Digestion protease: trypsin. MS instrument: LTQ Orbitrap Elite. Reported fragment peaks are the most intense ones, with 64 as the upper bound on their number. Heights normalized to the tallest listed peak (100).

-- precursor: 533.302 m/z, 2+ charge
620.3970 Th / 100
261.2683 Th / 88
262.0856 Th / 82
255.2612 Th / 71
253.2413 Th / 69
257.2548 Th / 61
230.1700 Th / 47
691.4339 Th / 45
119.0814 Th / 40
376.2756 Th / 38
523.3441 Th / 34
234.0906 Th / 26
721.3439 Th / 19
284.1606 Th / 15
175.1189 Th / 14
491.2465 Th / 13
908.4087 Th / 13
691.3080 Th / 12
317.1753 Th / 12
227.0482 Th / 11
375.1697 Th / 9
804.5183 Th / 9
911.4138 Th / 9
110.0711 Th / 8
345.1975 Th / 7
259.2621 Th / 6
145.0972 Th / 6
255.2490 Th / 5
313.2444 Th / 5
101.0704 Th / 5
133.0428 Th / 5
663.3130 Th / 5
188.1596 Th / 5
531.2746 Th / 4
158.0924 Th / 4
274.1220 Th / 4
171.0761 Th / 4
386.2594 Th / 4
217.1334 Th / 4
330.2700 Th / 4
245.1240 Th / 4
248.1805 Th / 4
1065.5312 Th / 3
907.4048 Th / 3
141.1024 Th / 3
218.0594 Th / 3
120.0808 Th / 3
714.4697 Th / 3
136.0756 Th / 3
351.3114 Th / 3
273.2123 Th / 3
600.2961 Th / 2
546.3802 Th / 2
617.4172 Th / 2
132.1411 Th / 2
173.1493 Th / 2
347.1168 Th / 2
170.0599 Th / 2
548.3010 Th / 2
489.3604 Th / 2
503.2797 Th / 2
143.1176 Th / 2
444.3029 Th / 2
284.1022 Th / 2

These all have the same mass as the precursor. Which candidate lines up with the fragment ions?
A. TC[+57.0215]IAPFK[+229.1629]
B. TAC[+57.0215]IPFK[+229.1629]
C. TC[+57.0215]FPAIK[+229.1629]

A, that is, TC[+57.0215]IAPFK[+229.1629]. Counting the matched b and y ions gives 7 for A, 3 for B and 4 for C.

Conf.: good
Fragment ions: 620.3970 = y(3), 262.0856 = b(2), 230.1700 = intact tag, 691.4339 = y(4), 376.2756 = y(1), 523.3441 = y(2), 234.0906 = a(2), 375.1697 = b(3), 804.5183 = y(5), 133.0428 = immonium C(cam), 120.0808 = immonium F